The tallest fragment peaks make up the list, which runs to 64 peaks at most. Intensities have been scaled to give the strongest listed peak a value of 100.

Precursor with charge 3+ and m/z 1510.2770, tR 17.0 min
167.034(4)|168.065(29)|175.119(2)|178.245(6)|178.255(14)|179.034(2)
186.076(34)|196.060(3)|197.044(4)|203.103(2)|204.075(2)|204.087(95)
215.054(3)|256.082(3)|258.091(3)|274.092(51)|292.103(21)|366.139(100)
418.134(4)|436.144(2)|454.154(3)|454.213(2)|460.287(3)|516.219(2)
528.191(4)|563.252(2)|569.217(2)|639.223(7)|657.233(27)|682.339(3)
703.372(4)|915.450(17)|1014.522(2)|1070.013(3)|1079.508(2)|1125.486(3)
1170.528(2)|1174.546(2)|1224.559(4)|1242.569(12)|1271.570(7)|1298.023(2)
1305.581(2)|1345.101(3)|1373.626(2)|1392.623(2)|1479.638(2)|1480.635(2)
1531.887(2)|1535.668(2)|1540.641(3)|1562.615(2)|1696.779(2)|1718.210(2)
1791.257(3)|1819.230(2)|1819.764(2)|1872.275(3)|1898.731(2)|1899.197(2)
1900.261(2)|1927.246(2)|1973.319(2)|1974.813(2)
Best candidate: no peptide assigned
Measured neutral mass: 4527.809 Da

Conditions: organism=Homo sapiens. Sample conditions: material: blood plasma IgG; clinical group: healthy control. The peptides come from proteins digested with trypsin. MS instrument: Orbitrap Fusion Lumos | fragmentation: HCD.